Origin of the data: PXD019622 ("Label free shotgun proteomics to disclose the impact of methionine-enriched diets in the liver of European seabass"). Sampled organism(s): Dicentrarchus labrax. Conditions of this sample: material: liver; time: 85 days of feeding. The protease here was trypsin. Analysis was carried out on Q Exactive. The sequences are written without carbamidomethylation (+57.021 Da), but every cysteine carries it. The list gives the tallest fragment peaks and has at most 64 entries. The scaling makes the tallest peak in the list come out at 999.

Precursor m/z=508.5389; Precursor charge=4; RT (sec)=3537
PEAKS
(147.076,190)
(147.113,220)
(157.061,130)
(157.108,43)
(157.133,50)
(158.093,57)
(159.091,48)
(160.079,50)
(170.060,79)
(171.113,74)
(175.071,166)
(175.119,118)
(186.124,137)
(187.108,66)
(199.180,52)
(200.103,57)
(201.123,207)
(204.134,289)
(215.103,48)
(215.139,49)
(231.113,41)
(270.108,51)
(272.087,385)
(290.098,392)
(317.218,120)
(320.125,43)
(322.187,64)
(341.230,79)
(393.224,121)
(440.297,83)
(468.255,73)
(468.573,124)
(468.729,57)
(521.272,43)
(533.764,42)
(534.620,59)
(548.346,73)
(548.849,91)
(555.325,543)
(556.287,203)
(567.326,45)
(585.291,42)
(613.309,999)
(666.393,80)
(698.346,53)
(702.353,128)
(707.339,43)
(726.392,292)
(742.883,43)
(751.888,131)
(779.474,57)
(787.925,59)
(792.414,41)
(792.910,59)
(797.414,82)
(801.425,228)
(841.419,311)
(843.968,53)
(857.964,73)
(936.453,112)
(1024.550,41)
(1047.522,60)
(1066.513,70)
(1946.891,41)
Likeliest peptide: RLAVDHEDVRPDVVILGK
Reliability: very high, 99%
Chemical formula: C89H151N27O27
Error: -0.4 ppm
Explained intensity: 36%
Bond coverage: 10 of 17
Source protein: Ornithine aminotransferase (oat, A0A8C4DZL8)
Residues: 280-297
Taxon: Dicentrarchus labrax
Ion assignments: 147.11 y1 | 186.12 y2-H2O | 187.11 y2-NH3 | 204.13 y2 | 317.22 y3 | 341.23 b3 | 440.30 b4 | 468.26 internal-DVRP | 468.57 b12+++ | 468.73 b8++ | 534.62 b14+++ | 548.35 y10++ | 548.85 y10++ M+1 | 555.33 b5 | 702.35 b12++ | 742.88 b13-H2O++ | 751.89 b13++ | 792.41 b14-H2O++ | 792.91 b14-NH3++ | 801.43 b14++ | 857.96 b15++ | 936.45 b8